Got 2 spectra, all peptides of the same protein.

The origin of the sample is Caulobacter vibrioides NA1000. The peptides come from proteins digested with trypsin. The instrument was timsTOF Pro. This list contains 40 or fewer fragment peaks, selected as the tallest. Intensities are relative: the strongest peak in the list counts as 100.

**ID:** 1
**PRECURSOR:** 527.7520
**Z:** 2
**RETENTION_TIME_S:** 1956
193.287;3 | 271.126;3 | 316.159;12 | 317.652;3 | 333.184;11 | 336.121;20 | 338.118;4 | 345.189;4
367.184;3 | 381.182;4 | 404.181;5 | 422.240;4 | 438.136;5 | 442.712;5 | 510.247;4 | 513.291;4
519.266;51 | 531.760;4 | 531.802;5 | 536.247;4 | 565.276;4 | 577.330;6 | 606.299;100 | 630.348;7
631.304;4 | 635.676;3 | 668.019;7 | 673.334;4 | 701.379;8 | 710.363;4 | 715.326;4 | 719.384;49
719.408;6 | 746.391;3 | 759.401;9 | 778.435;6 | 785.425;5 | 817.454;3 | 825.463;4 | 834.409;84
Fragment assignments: 333.184 [y3]; 519.266 [y4]; 606.299 [y5]; 719.384 [y6]; 834.409 [y7]; 336.121 [b3]; 316.159 [y3-NH3]; 701.379 [y6-H2O]
ID: GYDLSWSAR
Match probability: 99%

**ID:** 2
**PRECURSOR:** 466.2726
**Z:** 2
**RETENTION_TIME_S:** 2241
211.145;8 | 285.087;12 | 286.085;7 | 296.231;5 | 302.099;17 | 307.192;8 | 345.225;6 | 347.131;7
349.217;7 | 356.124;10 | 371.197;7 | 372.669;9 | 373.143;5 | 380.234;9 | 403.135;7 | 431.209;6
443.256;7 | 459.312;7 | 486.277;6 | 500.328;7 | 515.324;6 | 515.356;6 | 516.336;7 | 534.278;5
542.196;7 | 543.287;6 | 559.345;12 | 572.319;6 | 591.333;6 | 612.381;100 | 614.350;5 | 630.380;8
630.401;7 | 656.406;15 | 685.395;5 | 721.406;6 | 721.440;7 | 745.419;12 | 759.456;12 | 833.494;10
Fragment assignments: 345.225 [y3]; 515.324 [y5]; 612.381 [y6]; 759.456 [y7]; 380.234 [y7++]
ID: TAFPGLLGR
Match probability: 98%

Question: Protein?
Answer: DUF2125 domain-containing protein (CCNA_02304, A0A0H3CBR5).

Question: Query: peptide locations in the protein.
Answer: GYDLSWSAR (61-69), TAFPGLLGR (201-209).

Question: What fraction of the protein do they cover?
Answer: The peptides include 18 of the 341 residues of the protein (5%).